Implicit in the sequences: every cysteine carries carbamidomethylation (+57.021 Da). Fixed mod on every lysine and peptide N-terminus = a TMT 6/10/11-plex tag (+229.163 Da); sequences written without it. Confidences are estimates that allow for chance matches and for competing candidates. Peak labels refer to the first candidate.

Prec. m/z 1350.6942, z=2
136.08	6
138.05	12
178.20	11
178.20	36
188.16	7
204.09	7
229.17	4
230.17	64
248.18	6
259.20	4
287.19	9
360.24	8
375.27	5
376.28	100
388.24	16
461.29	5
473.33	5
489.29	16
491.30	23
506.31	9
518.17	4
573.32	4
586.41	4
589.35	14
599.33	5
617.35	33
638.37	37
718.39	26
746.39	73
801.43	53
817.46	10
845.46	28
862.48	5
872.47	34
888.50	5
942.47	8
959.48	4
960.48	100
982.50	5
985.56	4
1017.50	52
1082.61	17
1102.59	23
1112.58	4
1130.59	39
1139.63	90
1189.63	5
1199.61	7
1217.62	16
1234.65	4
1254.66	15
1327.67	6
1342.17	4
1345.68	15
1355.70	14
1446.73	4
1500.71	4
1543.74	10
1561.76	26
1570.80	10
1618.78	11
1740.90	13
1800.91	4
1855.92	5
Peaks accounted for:
  136.08 imm. Y
  230.17 whole tag
  259.20 a1
  287.19 b1
  360.24 a2
  376.28 y1
  388.24 b2
  461.29 a3
  489.29 b3
  491.30 y2
  589.35 a4
  599.33 b4-H2O
  617.35 b4
  638.37 y3
  718.39 a5
  746.39 b5
  801.43 y4
  817.46 a6
  845.46 b6
  872.47 y5
  942.47 b7-H2O
  960.48 b7
  985.56 y6
  1017.50 b8
  1082.61 y7
  1102.59 a9
  1112.58 b9-H2O
  1130.59 b9
  1139.63 y8
  1199.61 b10-H2O
  1217.62 b10
  1254.66 y9
  1327.67 b11-H2O
  1342.17 parent-NH3++
  1345.68 b11
  1355.70 y10
  1446.73 b12
  1543.74 b13-H2O
  1561.76 b13
  1570.80 y12
  1618.78 b14
  1740.90 y14
  1855.92 y15
Matches:
* GTTQEVDGLSQTDGPLAYFDK (prob. 99%)
Molecular formula: C113[13C]8H188N26[15N]2O41
Precursor mass error: +1.6 ppm
Explained intensity: 88%
Cleavages seen: 20 of 20
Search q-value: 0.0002

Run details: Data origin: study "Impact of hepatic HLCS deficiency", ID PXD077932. Biological source: Mus musculus. Recorded for this sample: run type: fraction series; material: liver; genotype: Hlcs floxed; time: 24 h fasted; tmt mix: eGFP-injected control and iCre-injected Hlcs liver knockout; fraction: 13. Proteins were subjected to digestion with trypsin. Acquisition details: instrument Orbitrap Fusion Lumos, fragmentation HCD.